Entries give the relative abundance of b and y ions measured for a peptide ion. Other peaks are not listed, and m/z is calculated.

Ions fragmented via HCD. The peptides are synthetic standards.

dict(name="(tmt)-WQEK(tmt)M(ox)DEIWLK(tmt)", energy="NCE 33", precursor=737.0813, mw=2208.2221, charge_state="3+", peak_mz=[675.439,376.276,646.839,917.566,489.360,711.360,416.250,788.523,767.902,515.808,673.351,544.308,860.942,1032.593,897.497,589.326,768.947,833.468,1833.961], rel=[100,93,80,80,70,52,41,38,34,27,27,20,20,16,12,5,5,4,4], ion=["y3","y1","b6 2+","y5","y2","b7 2+","b1","y4","b8 2+","b4 2+","b3","b2","b9 2+","y6","y10 2+","b5 2+","y8 2+","y9 2+","b10"])

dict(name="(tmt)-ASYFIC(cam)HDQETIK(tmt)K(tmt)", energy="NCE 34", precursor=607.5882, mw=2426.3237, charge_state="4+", peak_mz=[660.400,602.887,698.371,728.930,486.289,811.455,551.303,612.289,474.336,538.858,808.945,376.276,971.486,539.633,367.270,423.812,554.776,577.327,676.319,301.207,709.715,740.840,388.239], rel=[100,76,70,52,36,36,35,32,30,28,26,25,20,18,11,7,7,6,6,5,5,5,4], ion=["y7 2+","y6 2+","b4","y8 2+","y8 3+","b5","b3","b8 2+","y4 2+","y5 2+","y9 2+","y1","b6","y9 3+","y2 2+","y3 2+","b7 2+","y10 3+","b9 2+","b1","y13 3+","b10 2+","b2"])

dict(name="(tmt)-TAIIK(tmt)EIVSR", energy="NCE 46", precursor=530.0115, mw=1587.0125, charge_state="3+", peak_mz=[175.119,557.865,515.339,402.255,493.344,474.303,628.423,331.218,629.408,262.151,614.407,361.219,603.346,960.604,1073.688,707.458,537.348,480.806,593.890,663.942], rel=[100,100,91,76,60,41,41,34,21,20,18,17,17,16,12,11,10,8,8,3], ion=["y1","b6 2+","b3","b2","b5 2+","y4","b4","b1","y9 2+","y2","b7 2+","y3","y5","y6","y7","b9 2+","y7 2+","y6 2+","y8 2+","b8 2+"])

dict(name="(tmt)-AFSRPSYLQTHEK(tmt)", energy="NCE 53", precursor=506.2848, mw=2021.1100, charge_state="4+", peak_mz=[505.318,376.276,301.207,448.276,438.250,346.208,519.782,535.308,642.377,321.692,576.324,640.353,743.425,394.734,372.216], rel=[100,99,68,48,40,33,29,25,13,11,10,9,8,7,4], ion=["y2","y1","b1","b2","b6 2+","b4 2+","b7 2+","b3","y3","y3 2+","b8 2+","b9 2+","y4","b5 2+","y4 2+"])